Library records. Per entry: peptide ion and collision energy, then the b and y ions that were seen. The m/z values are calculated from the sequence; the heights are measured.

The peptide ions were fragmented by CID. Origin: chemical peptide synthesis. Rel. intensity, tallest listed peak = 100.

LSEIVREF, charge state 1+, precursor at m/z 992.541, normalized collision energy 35
330.17 16 b3
443.25 18 b4
451.23 10 y3
542.32 12 b5
550.30 13 y4
663.38 98 y5
698.42 95 b6
792.43 15 y6
827.46 100 b7
879.46 7 y7

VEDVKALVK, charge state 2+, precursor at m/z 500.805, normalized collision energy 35
147.11 5 y1
215.65 1 y4++
229.12 23 b2
246.18 5 y2
329.24 7 y6++
344.15 24 b3
359.27 3 y3
378.22 3 b7++
386.75 65 y7++
430.30 15 y4
443.21 8 b4
451.27 54 y8++
558.40 24 y5
571.31 1 b5
642.35 4 b6
657.47 27 y6
755.43 14 b7
772.49 100 y7
854.50 34 b8
901.54 9 y8

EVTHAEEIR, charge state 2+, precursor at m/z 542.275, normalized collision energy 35
175.12 8 y1
229.12 4 b2
234.12 2 b4++
288.20 85 y2
330.17 2 b3
377.70 48 y6++
417.25 11 y3
428.22 100 y7++
467.22 13 b4
477.75 14 y8++
546.29 6 y4
617.33 64 y5
667.30 6 b6
754.38 24 y6
796.35 44 b7
855.43 26 y7
909.43 5 b8
954.50 3 y8

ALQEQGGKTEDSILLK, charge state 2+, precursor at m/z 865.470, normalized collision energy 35
260.20 21 y2
313.19 8 b3
373.28 25 y3
406.72 4 b8++
442.23 12 b4
457.24 4 b9++
486.36 12 y4
521.76 8 b10++
523.81 8 y9++
552.32 8 y10++
570.29 8 b5
573.40 88 y5
579.28 8 b11++
622.79 25 b12++
627.31 17 b6
679.33 17 b13++
684.33 17 b7
688.42 46 y6
709.38 29 y13++
735.88 29 b14++
773.41 46 y14++
792.42 17 b15++
812.43 33 b8
817.47 29 y7
829.95 38 y15++
913.47 17 b9
918.51 54 y8
1042.52 38 b10
1046.61 17 y9
1103.63 33 y10
1157.54 100 b11
1160.65 67 y11
1244.58 12 b12
1288.71 21 y12
1357.66 50 b13
1417.75 25 y13
1470.74 88 b14
1583.83 62 b15

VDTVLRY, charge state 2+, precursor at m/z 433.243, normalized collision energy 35
182.08 19 y1
215.10 5 b2
326.19 11 y5++
338.18 100 y2
342.71 3 b6++
415.22 34 b4
451.27 38 y3
684.40 14 b6

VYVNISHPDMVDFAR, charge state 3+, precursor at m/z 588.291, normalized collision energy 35
263.14 10 b2
362.21 2 b3
393.22 1 y3
476.25 4 b4
508.25 1 y4
544.25 4 y9++
644.31 4 y11++
701.33 26 y12++
750.87 100 y13++
832.40 11 y14++
950.44 5 y8

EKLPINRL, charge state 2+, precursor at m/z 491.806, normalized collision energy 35
258.14 10 b2
306.70 2 y5++
363.24 6 y6++
371.23 45 b3
402.25 6 y3
426.26 16 b7++
427.28 10 y7++
515.33 2 y4
612.38 100 y5
725.47 31 y6

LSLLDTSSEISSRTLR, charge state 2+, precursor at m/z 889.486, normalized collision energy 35
314.21 1 b3
389.25 3 y3
524.79 1 y9++
568.31 2 y10++
618.83 100 y11++
632.38 1 y5
676.34 5 y12++
719.42 3 y6
732.89 4 y13++
745.89 1 b14++
789.43 6 y14++
832.50 11 y7
832.94 5 y15++
946.47 1 b9
961.54 2 y8
1048.57 2 y9
1135.61 1 y10
1236.65 1 y11
1351.68 2 y12
1389.72 3 b13
1490.77 1 b14
1603.85 7 b15

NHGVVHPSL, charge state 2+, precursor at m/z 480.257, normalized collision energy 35
219.13 8 y2
252.11 48 b2
309.13 6 b3
316.19 100 y3
322.67 8 b6++
354.71 1 y7++
371.19 7 b7++
408.20 12 b4
414.71 45 b8++
423.24 25 y8++
453.25 15 y4
507.27 10 b5
552.31 9 y5
644.33 93 b6
651.38 6 y6
708.40 73 y7
828.41 2 b8

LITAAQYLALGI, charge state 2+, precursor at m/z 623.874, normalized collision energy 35
189.12 18 y2
227.18 8 b2
302.21 21 y3
328.22 10 b3
373.24 28 y4
399.26 6 b4
470.30 15 b5
486.33 59 y5
598.36 100 b6
649.39 91 y6
761.42 51 b7
777.45 30 y7
848.49 7 y8
874.50 52 b8
919.52 17 y9
945.54 73 b9
1020.57 10 y10
1058.62 96 b10
1115.65 35 b11

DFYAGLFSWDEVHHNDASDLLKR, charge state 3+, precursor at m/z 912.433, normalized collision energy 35
426.17 7 b3
497.20 4 b4
516.28 1 y9++
529.38 6 y4
554.22 6 b5
584.81 4 y10++
644.41 1 y5
653.34 6 y11++
667.31 10 b6
702.87 5 y12++
731.44 2 y6
767.39 10 y13++
784.35 2 b13++
802.48 9 y7
814.38 7 b7
824.91 64 y14++
901.41 4 b8
917.51 1 y8
961.46 57 y16++
967.41 5 b16++
1002.93 2 b17++
1031.55 4 y9
1035.00 100 y17++
1087.49 1 b9
1091.54 23 y18++
1103.96 6 b19++
1120.05 86 y19++
1155.57 61 y20++
1160.50 1 b20++
1168.61 3 y10
1217.04 2 b21++
1237.10 23 y21++
1281.09 4 b22++
1305.67 1 y11

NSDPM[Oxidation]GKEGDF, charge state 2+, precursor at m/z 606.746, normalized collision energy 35
202.08 25 b2
281.11 4 y2
317.11 21 b3
338.13 10 y3
400.17 2 y7++
414.16 2 b4
438.18 2 b8++
448.69 83 y8++
467.18 12 y4
506.21 34 y9++
524.21 47 b10++
549.72 13 y10++
561.20 22 b5
595.27 13 y5
652.29 23 y6
746.31 12 b7
799.33 4 y7
875.36 9 b8
896.38 100 y8
932.38 6 b9
1011.41 13 y9
1047.40 22 b10

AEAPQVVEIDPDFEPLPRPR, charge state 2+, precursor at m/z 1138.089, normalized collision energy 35
525.33 1 y4
596.30 4 b6
612.33 3 y10++
695.37 8 b7
735.46 9 y6
824.41 6 b8
864.51 2 y7
937.50 11 b9
954.00 2 y16++
1002.53 3 y17++
1011.57 22 y8
1038.05 19 y18++
1052.53 17 b10
1223.65 100 y10
1264.61 2 b12
1451.76 1 y12

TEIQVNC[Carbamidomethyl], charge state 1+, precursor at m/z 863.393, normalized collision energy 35
293.09 13 y2
344.18 7 b3
392.16 10 y3
472.24 26 b4
520.22 23 y4
571.31 100 b5
633.30 26 y5
685.35 61 b6